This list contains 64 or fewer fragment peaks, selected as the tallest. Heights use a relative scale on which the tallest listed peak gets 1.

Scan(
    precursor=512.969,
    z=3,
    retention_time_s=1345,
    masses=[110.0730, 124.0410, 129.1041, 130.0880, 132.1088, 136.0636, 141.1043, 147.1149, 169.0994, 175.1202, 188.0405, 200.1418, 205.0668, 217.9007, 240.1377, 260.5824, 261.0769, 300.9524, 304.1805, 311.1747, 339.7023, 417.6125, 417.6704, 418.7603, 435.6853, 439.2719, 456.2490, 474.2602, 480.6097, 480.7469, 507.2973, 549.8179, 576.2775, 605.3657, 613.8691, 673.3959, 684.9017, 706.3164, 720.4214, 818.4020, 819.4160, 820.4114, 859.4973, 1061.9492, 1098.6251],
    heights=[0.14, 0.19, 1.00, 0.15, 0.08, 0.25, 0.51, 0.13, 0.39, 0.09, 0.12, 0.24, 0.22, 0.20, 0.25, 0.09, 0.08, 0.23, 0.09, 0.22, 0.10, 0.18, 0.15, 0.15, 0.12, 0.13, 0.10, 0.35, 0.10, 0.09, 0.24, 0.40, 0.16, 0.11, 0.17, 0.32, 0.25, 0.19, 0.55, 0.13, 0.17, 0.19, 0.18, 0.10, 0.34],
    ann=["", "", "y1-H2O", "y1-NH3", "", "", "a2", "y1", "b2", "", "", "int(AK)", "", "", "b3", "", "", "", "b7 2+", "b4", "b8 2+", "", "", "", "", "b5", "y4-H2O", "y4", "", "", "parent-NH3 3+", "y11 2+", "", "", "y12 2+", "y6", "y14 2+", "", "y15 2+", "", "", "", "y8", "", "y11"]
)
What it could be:
* PAAAKPAASVAKPTEK | 0.99
Mods: none | Calculated mass: 1535.8671 Da | Bond coverage: 10 of 15 | Species: Leuconostoc gasicomitatum | Residues whose order the peaks leave open: P6-A7, S9-V10, A11-K12, P13-E15

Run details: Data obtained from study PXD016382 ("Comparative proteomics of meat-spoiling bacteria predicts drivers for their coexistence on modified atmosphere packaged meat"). The sample: material: bacterial cells; medium: meat simulation medium; time: exponential growth phase. The proteins had been digested by trypsin. The peptide ions were fragmented by HCD; the mass spectrometer was Q Exactive HF-X.